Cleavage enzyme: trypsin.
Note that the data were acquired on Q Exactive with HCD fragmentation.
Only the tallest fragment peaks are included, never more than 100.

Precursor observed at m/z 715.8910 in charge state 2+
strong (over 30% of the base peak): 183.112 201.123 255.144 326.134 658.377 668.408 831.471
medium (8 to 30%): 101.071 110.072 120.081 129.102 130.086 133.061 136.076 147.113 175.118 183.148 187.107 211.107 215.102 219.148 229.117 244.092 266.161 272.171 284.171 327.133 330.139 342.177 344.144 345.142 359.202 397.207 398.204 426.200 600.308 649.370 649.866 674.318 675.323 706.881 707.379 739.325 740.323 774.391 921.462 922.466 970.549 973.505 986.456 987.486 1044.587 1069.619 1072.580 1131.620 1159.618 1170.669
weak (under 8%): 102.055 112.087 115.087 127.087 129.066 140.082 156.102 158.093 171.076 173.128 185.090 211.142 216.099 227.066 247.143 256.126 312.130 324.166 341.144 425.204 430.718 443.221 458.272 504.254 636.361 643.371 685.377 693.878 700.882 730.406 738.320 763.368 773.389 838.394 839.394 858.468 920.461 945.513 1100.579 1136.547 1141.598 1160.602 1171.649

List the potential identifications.
1) DQTVRYPIVSPR	99%

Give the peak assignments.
[(658.377, "y_11++"), (201.123, "internal TV"), (668.408, "y_6"), (255.144, "y_2-NH3"), (183.112, "internal TV-H2O"), (831.471, "y_7"), (244.092, "b_2"), (327.133, "b_3-H2O"), (175.118, "y_1"), (187.107, "internal VS"), (970.549, "y_8-NH3"), (345.142, "b_3"), (707.379, "parent-NH3++"), (101.071, "immonium Q"), (600.308, "b_5"), (1072.580, "b_9"), (649.866, "y_11-NH3++"), (342.177, "y_3-NH3"), (1159.618, "b_10"), (1044.587, "a_9"), (272.171, "y_2"), (426.200, "b_4-H2O"), (1170.669, "y_10-NH3"), (649.370, "y_11-H2O++"), (973.505, "b_8"), (183.148, "internal PI-CO"), (1069.619, "y_9-NH3"), (706.881, "parent-H2O++"), (359.202, "y_3"), (1131.620, "a_10"), (136.076, "immonium Y"), (112.087, "immonium R-NH3"), (185.090, "internal SP"), (158.093, "y_1-NH3"), (211.142, "internal PI"), (216.099, "a_2"), (945.513, "a_8"), (763.368, "b_6"), (227.066, "b_2-NH3"), (458.272, "y_4"), (430.718, "b_7++"), (173.128, "internal TV-CO"), (1141.598, "b_10-H2O")]

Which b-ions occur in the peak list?
b2, b3, b5, b6, b7, b8, b9 and b10.

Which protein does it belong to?
Aggrecan core protein (ACAN, P16112), residues 531 to 542.